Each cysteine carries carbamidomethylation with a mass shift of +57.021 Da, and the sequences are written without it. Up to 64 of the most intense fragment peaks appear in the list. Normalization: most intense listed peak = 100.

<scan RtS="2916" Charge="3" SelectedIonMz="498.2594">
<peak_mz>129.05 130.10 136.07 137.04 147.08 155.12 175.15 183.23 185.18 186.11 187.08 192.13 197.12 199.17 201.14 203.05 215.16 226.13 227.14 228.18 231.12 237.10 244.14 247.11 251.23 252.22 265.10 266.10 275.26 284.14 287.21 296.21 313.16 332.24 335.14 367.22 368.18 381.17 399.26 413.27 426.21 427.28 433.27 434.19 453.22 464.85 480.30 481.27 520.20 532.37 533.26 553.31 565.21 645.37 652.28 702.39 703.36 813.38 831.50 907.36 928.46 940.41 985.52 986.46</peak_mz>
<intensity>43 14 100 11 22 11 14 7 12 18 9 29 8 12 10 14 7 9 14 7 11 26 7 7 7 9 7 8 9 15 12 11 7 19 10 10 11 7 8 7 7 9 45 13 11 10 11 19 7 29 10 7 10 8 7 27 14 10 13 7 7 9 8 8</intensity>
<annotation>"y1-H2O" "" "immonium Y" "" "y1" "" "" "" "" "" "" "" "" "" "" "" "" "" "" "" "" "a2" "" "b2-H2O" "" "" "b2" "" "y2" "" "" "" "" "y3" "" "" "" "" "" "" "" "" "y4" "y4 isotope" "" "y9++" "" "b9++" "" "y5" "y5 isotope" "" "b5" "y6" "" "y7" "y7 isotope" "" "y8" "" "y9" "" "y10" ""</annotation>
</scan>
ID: YTENGPEGLVTGKK (99%)
Chemical formula: C65H105N17O23
Calculated mass: 1491.7569 Da
Mass error: -0.4 ppm
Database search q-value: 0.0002
Protein: FMN-dependent NADH:quinone oxidoreductase (azoR, Q8X9S9)
Stretches of unproven order: Y1-T2, E3-N4

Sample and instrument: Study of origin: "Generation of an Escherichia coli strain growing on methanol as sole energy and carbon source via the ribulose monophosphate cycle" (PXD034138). The sample comes from Escherichia coli. Experimental condition: material: cells. Digestion was done with trypsin. Acquisition instrument: Orbitrap Fusion Lumos. MS2 resolution: low (0.5 m/z tolerance).